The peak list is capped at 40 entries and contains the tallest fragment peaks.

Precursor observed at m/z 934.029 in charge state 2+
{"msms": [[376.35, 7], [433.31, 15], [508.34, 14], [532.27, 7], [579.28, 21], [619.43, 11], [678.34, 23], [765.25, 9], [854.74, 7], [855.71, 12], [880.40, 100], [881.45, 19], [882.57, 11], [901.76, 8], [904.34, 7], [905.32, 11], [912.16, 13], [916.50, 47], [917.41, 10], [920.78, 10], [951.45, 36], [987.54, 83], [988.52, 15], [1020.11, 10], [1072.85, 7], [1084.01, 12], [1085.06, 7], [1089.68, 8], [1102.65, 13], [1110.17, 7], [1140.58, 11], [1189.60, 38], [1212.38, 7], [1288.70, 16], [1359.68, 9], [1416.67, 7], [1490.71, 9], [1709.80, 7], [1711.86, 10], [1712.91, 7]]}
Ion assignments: {"376.35": "y1", "433.31": "y2", "532.27": "y3", "619.43": "y4", "916.50": "y7", "987.54": "y8", "1102.65": "y9", "1189.60": "y10", "1288.70": "y11", "1359.68": "y12", "1490.71": "y13", "508.34": "b2", "579.28": "b3", "678.34": "b4", "765.25": "b5", "880.40": "b6", "951.45": "b7", "1416.67": "b12-H2O", "881.45": "b6 isotope", "917.41": "y7 isotope", "988.52": "y8 isotope"}
Sequence: (tmt)-FMAVSDAPSLSVGK(tmt)
Estimated probability: 0.99
PTMs: a TMT 6/10/11-plex tag on the N-terminus and a TMT 6/10/11-plex tag on K14
Molecular formula: C78[13C]8H141N17[15N]2O24S
Calculated monoisotopic mass: 1866.0327 Da
Intensity explained: 75%
Bonds covered: 11 of 13
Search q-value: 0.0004
From protein: Focadhesin (Focad, A2AKG8)
Residues: 564-577
Organism: Mus musculus
Measured neutral mass: 1866.043 Da

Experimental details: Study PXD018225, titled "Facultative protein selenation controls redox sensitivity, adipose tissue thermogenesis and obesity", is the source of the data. The sample was obtained from Mus musculus. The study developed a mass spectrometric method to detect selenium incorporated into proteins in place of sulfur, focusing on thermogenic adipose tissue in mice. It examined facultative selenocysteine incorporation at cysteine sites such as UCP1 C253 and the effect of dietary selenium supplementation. Peptides were generated by digestion with trypsin. Run on LTQ Orbitrap Velos, fragmented with CID. Fragment tolerance: 0.5 m/z.